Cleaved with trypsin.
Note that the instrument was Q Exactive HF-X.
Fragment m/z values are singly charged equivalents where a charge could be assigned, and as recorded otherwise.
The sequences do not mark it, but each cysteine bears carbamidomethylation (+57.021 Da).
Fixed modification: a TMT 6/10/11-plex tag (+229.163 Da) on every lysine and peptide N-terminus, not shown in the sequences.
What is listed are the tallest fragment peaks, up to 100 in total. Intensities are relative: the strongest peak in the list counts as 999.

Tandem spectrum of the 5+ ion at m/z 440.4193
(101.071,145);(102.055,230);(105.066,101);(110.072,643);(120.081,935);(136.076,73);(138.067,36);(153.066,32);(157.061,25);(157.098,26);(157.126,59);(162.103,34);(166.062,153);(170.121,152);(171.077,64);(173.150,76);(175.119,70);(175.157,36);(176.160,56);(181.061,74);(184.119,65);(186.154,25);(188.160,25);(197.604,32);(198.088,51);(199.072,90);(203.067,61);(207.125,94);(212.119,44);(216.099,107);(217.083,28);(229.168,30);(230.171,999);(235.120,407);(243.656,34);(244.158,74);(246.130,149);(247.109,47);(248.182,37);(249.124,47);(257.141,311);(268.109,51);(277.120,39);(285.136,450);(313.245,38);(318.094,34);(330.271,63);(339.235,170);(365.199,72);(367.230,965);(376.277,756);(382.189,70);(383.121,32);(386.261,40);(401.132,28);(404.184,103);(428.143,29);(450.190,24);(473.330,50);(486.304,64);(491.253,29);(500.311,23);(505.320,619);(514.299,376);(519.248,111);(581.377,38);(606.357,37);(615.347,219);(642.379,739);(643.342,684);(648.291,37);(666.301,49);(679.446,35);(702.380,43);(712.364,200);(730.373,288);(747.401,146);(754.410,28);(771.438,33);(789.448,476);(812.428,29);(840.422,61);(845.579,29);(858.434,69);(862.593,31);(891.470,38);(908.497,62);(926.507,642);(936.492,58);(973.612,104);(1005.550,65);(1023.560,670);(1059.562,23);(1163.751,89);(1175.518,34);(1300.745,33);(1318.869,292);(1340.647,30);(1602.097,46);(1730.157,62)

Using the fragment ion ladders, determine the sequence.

Precursor at m/z 440.4193 and 5+, hence neutral mass 2197.060 Da.

The y ladder begins at 19.018 (water plus a proton) and is read from the C-terminus:
y1 376.277: +357.259 = K(+229.16)
y2 505.320: +129.043 = E
y3 642.379: +137.059 = H
y4 789.448: +147.069 = F
y5 926.507: +137.059 = H
y6 1023.560: +97.053 = P
y? 1340.647: +317.087 = a stretch of undetermined residues
Difference between MH+ and the last y ion: 857.42 = a stretch of undetermined residues

The b ions, taken from the N-terminus, build up from a proton (1.007):
b1 367.230: +366.223 = H with the terminal +229.16
b2 514.299: +147.069 = F
b3 643.342: +129.043 = E
b4 730.373: +87.031 = S
b5 858.434: +128.061 = Q
b? 1175.518: +317.084 = a stretch of undetermined residues

So far the sequence reads HFESQ[317.084]PHFHEK, with masses in place of the unread parts.

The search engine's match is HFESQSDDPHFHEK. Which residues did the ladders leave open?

- SDD: calculated 317.086, observed 317.084
Peptide mass: 2197.059 Da (calculated).

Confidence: secure
Fragment assignments: y1 at 376.28, y2 at 505.32, y3 at 642.38, y4 at 789.45, y5 at 926.51, y6 at 1023.56, y9 at 1340.65, y11 3+ at 519.25, b1 at 367.23, b1 2+ at 184.12, b2 at 514.30, b3 at 643.34, b4 at 730.37, b5 at 858.43, b8 at 1175.52, y2-H2O 2+ at 244.16, y4-H2O at 771.44, y5-H2O at 908.50, y6-H2O at 1005.55, b4-H2O at 712.36, b5-H2O at 840.42, a1 at 339.24, a2 at 486.30, a3 at 615.35, a4 at 702.38, int(SQ-H2O) at 198.09, int(ES-H2O) at 199.07, int(SD) at 203.07, int(PH-CO) at 207.13, int(SQ) at 216.10, int(ES) at 217.08, int(PH) at 235.12, int(FE-CO) at 249.12, int(HF-CO) at 257.14, int(FE) at 277.12, int(HF) at 285.14, int(SDD) at 318.09, int(PHF) at 382.19, int(PHFHE) at 648.29, imm Q at 101.07, imm E at 102.06, imm H at 110.07, imm F at 120.08, tag ion at 230.17